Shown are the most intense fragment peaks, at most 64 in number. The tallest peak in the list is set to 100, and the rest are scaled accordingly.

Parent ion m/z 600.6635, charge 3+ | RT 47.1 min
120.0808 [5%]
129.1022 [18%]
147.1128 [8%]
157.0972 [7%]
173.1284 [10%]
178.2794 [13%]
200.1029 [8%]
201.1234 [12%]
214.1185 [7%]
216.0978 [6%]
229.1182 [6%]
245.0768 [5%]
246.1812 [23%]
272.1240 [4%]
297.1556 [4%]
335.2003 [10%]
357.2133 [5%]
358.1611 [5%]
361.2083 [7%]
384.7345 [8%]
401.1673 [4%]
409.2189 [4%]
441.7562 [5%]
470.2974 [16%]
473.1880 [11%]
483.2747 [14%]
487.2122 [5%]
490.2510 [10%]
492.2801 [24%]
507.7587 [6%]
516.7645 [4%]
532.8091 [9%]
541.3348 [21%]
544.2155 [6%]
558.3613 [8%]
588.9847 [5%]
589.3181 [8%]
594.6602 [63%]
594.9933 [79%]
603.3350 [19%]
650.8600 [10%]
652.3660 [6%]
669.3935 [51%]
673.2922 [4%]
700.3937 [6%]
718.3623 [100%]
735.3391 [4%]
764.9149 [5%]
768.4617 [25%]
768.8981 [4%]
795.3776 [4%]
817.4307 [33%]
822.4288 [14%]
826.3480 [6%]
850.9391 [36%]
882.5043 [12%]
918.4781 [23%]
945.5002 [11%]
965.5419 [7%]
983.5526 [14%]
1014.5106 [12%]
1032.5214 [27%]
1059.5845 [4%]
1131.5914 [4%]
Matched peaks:
147.1128 y1
246.1812 y2
361.2083 y3
490.2510 y4
603.3350 y5
718.3623 y6
817.4307 y7
409.2189 y7++
918.4781 y8
1032.5214 y9
516.7645 y9++
1131.5914 y10
357.2133 b3
470.2974 b4
541.3348 b5
669.3935 b6
335.2003 b6++
768.4617 b7
384.7345 b7++
882.5043 b8
441.7562 b8++
983.5526 b9
492.2801 b9++
129.1022 y1-H2O
1014.5106 y9-H2O
507.7587 y9-H2O++
652.3660 b6-NH3
965.5419 b9-H2O
483.2747 b9-H2O++
532.8091 b10-H2O++
768.8981 b14-H2O++
594.6602 precursor-H2O+++
594.9933 precursor-NH3+++
173.1284 internal TV-CO
200.1029 internal AQ
201.1234 internal TV
214.1185 internal VN
216.0978 internal NT
229.1182 internal VE
245.0768 internal ED
358.1611 internal DIE
473.1880 internal DIED
Best candidate: KVEIAQVNTVDIEDVK (99%)
Calculated mass: 1798.9676 Da | Mass error: +0.6 ppm | Backbone bonds with an ion: 13 of 15 | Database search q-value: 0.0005 | From protein: Manganese-dependent inorganic pyrophosphatase (ppaC, P37487) | Neutral mass: 1798.969 Da | Stretches of unproven order: K1-E3

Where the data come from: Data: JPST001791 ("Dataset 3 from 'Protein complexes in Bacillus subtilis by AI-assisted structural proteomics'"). The sample was obtained from Bacillus subtilis subsp. subtilis str. 168. Sample conditions: strain: 168; material: cells, soluble proteome; treatment: in-cell crosslinking with DSSO; extract: crosslinked peptides enriched by cation exchange and size exclusion chromatography. Digested with trypsin. The mass spectrometer was Orbitrap Fusion Lumos.